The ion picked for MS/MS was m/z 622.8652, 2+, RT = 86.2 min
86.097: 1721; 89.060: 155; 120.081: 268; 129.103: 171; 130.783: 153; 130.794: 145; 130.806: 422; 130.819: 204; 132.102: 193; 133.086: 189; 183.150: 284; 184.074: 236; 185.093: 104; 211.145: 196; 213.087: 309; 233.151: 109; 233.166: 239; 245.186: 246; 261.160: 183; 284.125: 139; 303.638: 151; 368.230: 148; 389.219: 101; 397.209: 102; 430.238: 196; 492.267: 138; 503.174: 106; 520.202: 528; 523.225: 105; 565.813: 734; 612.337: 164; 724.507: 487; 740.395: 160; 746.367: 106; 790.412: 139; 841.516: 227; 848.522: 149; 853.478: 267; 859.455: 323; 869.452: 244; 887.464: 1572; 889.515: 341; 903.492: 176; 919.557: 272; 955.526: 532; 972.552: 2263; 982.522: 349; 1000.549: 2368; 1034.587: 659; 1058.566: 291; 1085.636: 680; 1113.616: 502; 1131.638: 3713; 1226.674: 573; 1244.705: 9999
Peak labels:
- 132.10: y1+ +L
- 245.19: y2+ +I
- 848.52: y7+
- 919.56: y8+ +A
- 1034.59: y9+ +D
- 1131.64: y10+ +P
- 211.15: b2+ +IP
- 397.21: b4+ +DA
- 612.34: b6+ +SK
- 853.48: b8+ +LQ
- 1000.55: b9+ +F
- 1113.62: b10+ +I
- 982.52: b9-H2O+
- 492.27: b9-NH3++
- 183.15: a2+
- 972.55: a9+
- 1085.64: a10+
- 284.13: int(PDA)
- 389.22: int(LQF)
- 86.10: immonium L/I
- 120.08: immonium F
Match: IPDASKLQFIL - confident
Molecular formula: C59H97N13O16 | Monoisotopic mass: 1243.7176 Da | Precursor mass error: -1.4 ppm | Intensity explained: 43% | Cleavages seen: 8 of 10 | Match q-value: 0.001 | Protein's organism: Homo sapiens

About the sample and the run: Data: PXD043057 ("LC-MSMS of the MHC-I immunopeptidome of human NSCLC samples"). The sample analysed here came from Homo sapiens. Which protease was used? None; the peptides were measured undigested. Instrument for these spectra: orbitrap.